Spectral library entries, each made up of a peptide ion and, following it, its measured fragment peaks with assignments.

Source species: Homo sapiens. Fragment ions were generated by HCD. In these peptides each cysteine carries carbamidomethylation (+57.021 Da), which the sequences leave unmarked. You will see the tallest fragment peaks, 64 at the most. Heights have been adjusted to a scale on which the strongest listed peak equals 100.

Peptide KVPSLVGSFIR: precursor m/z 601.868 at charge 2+
    picco 120.081: 5 imm. F
    picco 129.103: 75 int(VG-CO)
    picco 136.076: 3
    picco 157.098: 2 int(VG)
    picco 167.082: 2 int(PS-H2O)
    picco 175.119: 4 y1
    picco 183.150: 9
    picco 185.093: 5 int(PS)
    picco 209.093: 3
    picco 210.161: 4 b2-H2O
    picco 211.145: 1 b2-NH3
    picco 213.087: 2
    picco 226.119: 3
    picco 228.171: 19 b2
    picco 249.124: 1
    picco 277.119: 1
    picco 280.166: 4 int(PSL-H2O)
    picco 298.177: 7 int(PSL)
    picco 310.162: 1
    picco 328.114: 3
    picco 369.250: 3
    picco 375.203: 1
    picco 397.246: 6 int(VPSL)
    picco 435.273: 1 y3
    picco 488.286: 24 y9^2
    picco 522.303: 2 y4
    picco 537.825: 3 y10^2
    picco 579.327: 21 y5
    picco 593.358: 1 p-NH3^2
    picco 619.324: 4
    picco 678.396: 14 y6
    picco 791.479: 7 y7
    picco 873.528: 2
    picco 878.511: 7 y8
    picco 958.534: 1 y9-NH3
    picco 959.466: 5
    picco 975.564: 100 y9
    picco 1074.631: 5 y10
Confidence: firm, 99%